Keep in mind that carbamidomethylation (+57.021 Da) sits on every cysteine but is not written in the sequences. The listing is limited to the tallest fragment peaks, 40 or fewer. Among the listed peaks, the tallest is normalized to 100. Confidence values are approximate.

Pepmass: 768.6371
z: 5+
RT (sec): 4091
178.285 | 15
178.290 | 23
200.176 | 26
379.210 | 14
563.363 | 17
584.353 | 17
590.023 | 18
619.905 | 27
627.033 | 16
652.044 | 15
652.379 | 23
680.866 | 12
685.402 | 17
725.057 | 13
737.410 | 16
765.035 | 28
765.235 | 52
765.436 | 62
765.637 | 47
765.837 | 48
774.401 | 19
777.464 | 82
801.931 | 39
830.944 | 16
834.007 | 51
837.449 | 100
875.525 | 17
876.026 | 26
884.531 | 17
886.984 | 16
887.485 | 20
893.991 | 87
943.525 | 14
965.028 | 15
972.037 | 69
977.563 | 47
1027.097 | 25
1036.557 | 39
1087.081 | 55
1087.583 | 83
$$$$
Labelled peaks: {"y11^2": 680.87, "y12^2 +I": 737.41, "y13^2 +E": 801.93, "y14^2 +A": 837.45, "y15^2 +L": 893.99, "y16^2 +V": 943.53, "y17^2 +G": 972.04, "y18^2 +E": 1036.56, "y19^2 +T": 1087.08, "y19^3": 725.06, "b4": 379.21, "b11^2": 563.36, "b12^2 +L": 619.91, "b16^2": 777.46, "b17^2 +L": 834.01, "b18^2 +T": 884.53, "b18^3": 590.02, "b20^2 +EG": 977.56, "b20^3": 652.04, "b21^2 +V": 1027.10, "b18-18^2": 875.53, "precursor-18^5": 765.04, "precursor-17^5": 765.24, "b20^3 iso1": 652.38, "precursor-17^5 iso1": 765.44, "precursor-17^5 iso2": 765.64, "precursor-17^5 iso3": 765.84, "b18-18^2 iso1": 876.03, "y19^2 iso1": 1087.58}
Hits:
#1 GLAHPLKPVVLLGSNGLTEGVLAEIE(+14.02)QALEHHELIK: 15%
#2 GLAHPLKPVVLLGSNGLTEGVLAEIEQALE(+14.02)HHELIK: 10%
#3 GLAHPLKPVVLLGSNGLTEGVLAEIEQALEHHE(+14.02)LIK: 10%
#4 none of these: 65%
These differ only in where the modification sits.

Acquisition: Organism(s): Escherichia coli. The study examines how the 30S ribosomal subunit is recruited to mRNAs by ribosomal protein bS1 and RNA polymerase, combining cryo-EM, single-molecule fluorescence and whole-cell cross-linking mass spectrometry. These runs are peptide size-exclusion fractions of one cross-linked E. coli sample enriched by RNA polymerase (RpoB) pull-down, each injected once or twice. Sample details: fraction: peptide SEC fraction 5. Protein cleavage by trypsin. Instrument and fragmentation method: Orbitrap Fusion Lumos, HCD.